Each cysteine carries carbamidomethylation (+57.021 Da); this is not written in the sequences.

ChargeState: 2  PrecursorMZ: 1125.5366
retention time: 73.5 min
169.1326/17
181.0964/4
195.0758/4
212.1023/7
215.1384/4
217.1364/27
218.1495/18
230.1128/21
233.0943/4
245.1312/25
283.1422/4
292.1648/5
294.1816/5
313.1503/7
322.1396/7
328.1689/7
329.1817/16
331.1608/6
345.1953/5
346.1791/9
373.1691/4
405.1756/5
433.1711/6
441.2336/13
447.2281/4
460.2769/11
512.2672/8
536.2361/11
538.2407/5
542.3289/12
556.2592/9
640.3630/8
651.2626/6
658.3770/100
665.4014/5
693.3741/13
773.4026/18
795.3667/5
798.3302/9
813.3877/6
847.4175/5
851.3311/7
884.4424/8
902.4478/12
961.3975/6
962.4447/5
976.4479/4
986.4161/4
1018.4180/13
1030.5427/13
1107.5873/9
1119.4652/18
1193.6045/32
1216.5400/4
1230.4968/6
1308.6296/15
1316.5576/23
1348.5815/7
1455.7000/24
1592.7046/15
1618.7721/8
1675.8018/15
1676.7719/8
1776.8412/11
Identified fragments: 218.1495 is y2, 460.2769 is y4, 658.3770 is y6, 773.4026 is y7, 902.4478 is y8, 1030.5427 is y9, 1193.6045 is y10, 1308.6296 is y11, 1455.7000 is y12, 1618.7721 is y13, 1776.8412 is y15, 245.1312 is b2, 346.1791 is b3, 795.3667 is b7, 1592.7046 is b13, 329.1817 is y3-18, 640.3630 is y6-18, 884.4424 is y8-18, 328.1689 is b3-18, 217.1364 is a2, 212.1023 is int(TQ-18), 215.1384 is int(TL), 230.1128 is int(TQ), 233.0943 is int(MT), 292.1648 is int(YK), 313.1503 is int(TQT-18), 322.1396 is int(TGY), 331.1608 is int(TQT), 373.1691 is int(KED), 441.2336 is int(PTLE), 536.2361 is int(DYKE)
Likeliest peptide: LMTQTGYFDYKEDPTLEAK
Conf.: 0.99
Competing matches: none in contention
Mods: none | Calculated monoisotopic mass: 2249.0562 Da | Explained intensity: 64% | Residues the ladder does not order: L1-M2, T5-G6, P14-T15, L16-E17, A18-K19

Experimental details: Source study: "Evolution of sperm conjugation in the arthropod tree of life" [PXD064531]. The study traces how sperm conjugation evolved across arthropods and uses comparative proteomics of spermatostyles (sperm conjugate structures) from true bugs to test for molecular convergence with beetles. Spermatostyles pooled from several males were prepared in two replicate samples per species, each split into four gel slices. Sample conditions: organism: Cuerna striata; material: spermatostyles (pooled from several males); extract: SDS-PAGE gel slice, in-gel tryptic digest; fraction: gel slice 2. The protease used was trypsin. The instrument in this experiment was Orbitrap Fusion Lumos.